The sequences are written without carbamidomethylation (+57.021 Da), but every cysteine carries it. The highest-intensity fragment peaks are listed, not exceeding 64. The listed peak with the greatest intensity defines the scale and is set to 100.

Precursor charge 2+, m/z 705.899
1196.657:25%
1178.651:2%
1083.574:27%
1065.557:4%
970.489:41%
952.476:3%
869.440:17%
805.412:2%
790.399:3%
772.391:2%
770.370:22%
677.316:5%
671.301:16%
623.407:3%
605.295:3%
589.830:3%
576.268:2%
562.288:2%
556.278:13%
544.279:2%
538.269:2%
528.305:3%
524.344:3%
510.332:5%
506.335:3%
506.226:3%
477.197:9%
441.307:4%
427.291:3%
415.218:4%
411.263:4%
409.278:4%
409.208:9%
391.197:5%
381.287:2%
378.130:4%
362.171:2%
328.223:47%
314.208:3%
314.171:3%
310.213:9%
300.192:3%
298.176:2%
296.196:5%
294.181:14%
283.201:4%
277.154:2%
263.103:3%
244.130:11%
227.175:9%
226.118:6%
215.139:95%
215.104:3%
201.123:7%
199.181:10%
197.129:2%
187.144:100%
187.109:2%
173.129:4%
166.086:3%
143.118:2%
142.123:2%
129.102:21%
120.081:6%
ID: TLLLTVVDFDKF
ID confidence: almost certain
Mods: none | Formula: C68H107N13O19 | Cleavages seen: 10 of 11 | Protein: Synaptotagmin-17 (SYT17, Q9BSW7) | Location: 273-284 | Protein's organism: Homo sapiens
Explained peaks:
F immonium	120.081
y1	166.086
int(TV-CO)	173.129
int(VD-CO)	187.109
a2	187.144
b2-H2O	197.129
int(LL-CO)	199.181
int(TV)	201.123
int(VD)	215.104
b2	215.139
int(LL)	227.175
int(DK)	244.130
int(DF)	263.103
y2-NH3	277.154
y2	294.181
int(LTV-H2O)	296.196
int(TVV)	300.192
b3-H2O	310.213
int(VVD)	314.171
int(LTV)	314.208
b3	328.223
int(VDF)	362.171
int(DFD)	378.130
y3-H2O	391.197
y3	409.208
int(TVVD)	415.218
int(LLTV)	427.291
b4	441.307
int(VDFD)	477.197
int(DFDK)	506.226
b5-H2O	524.344
y4-H2O	538.269
y4	556.278
y10-H2O^2	589.830
b6-H2O	623.407
y5	671.301
y6	770.370
y7	869.440
y8-H2O	952.476
y8	970.489
y9-H2O	1065.557
y9	1083.574
y10-H2O	1178.651
y10	1196.657

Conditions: Source species: Homo sapiens. The spectra were recorded with HCD fragmentation.